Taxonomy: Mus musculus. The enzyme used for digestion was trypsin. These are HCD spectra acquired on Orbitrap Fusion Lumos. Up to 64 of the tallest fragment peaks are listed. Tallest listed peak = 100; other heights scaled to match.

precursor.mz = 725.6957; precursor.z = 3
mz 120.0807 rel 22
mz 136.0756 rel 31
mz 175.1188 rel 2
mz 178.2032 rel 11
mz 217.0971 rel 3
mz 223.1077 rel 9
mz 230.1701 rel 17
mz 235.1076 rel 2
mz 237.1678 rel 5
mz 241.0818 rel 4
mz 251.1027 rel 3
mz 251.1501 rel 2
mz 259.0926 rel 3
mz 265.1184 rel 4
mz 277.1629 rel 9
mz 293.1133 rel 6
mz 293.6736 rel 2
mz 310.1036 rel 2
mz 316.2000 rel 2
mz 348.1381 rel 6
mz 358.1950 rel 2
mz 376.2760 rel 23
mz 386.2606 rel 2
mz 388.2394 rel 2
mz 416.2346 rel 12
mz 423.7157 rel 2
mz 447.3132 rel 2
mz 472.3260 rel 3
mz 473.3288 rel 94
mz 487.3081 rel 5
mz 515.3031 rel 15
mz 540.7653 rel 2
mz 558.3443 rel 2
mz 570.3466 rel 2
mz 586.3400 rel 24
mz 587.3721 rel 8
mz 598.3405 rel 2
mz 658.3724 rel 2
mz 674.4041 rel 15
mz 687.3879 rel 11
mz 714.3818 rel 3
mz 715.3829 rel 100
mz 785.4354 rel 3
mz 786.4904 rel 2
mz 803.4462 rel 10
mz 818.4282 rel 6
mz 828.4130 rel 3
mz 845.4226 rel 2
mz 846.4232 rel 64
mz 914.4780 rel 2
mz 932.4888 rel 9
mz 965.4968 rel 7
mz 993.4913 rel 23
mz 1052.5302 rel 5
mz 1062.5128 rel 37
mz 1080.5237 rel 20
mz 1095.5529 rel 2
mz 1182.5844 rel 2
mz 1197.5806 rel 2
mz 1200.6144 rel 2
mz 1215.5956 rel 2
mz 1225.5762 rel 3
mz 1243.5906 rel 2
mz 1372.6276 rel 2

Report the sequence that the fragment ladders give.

The 3+ precursor ion, m/z 725.6957, has neutral mass 2174.065 Da.

y series, C-terminal residue first, counted from water plus a proton (19.018):
y1 376.2760: +357.2582 = K(+229.16)
y2 473.3288: +97.0528 = P
y3 587.3721: +114.0433 = N
y4 674.4041: +87.0320 = S
y5 803.4462: +129.0421 = E
y6 932.4888: +129.0426 = E
y7 1095.5529: +163.0641 = Y
y8 1182.5844: +87.0315 = S
Subtracting the last y ion from MH+: 992.49 = an open gap

Starting from a proton (1.007), the b series reads from the N-terminus:
b(n) 416.2346: +415.2273 = a gap (could be W, or A + D, or E + G, after taking off the terminal +229.16, in either order)
b(n) 515.3031: +99.0685 = V
b(n) 586.3400: +71.0369 = A
b(n) 715.3829: +129.0429 = E
b(n) 846.4232: +131.0403 = M
b(n) 993.4913: +147.0681 = F
b(n) 1080.5237: +87.0324 = S
b(n) 1243.5906: +163.0669 = Y
b(n) 1372.6276: +129.0370 = E

These steps get as far as [415.2273 Da]VAEMFSYEESNPK(+229.16), leaving the gaps open.

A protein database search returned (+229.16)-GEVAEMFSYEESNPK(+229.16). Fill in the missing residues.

(+229.16)-GE weighs 415.227, for the gap of 415.2273.
The peptide's calculated mass is 2174.061 Da.

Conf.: secure
Matched peaks: b5 at 715.3829, y2 at 473.3288, b6 at 846.4232, b8-H2O at 1062.5128, Y immonium at 136.0756, b4 at 586.3400, y1 at 376.2760, b7 at 993.4913, F immonium at 120.0807, b8 at 1080.5237, intact tag at 230.1701, b3 at 515.3031, y4 at 674.4041, b2 at 416.2346, a5 at 687.3879, y5 at 803.4462, y6 at 932.4888, int(SY-CO) at 223.1077, y3 at 587.3721, a7 at 965.4968, a6 at 818.4282, int(YE) at 293.1133, a3 at 487.3081, y2²⁺ at 237.1678, a8 at 1052.5302, int(EE-H2O) at 241.0818, int(YE-CO) at 265.1184, b9-H2O at 1225.5762, int(SY) at 251.1027, int(EE) at 259.0926, int(FS-H2O) at 217.0971, b6-H2O at 828.4130, y5-H2O at 785.4354, int(FS) at 235.1076, y8 at 1182.5844, b10 at 1372.6276, y7 at 1095.5529, a4 at 558.3443, a9 at 1215.5956, y6-H2O at 914.4780, b9 at 1243.5906, y3-NH3 at 570.3466, a2 at 388.2394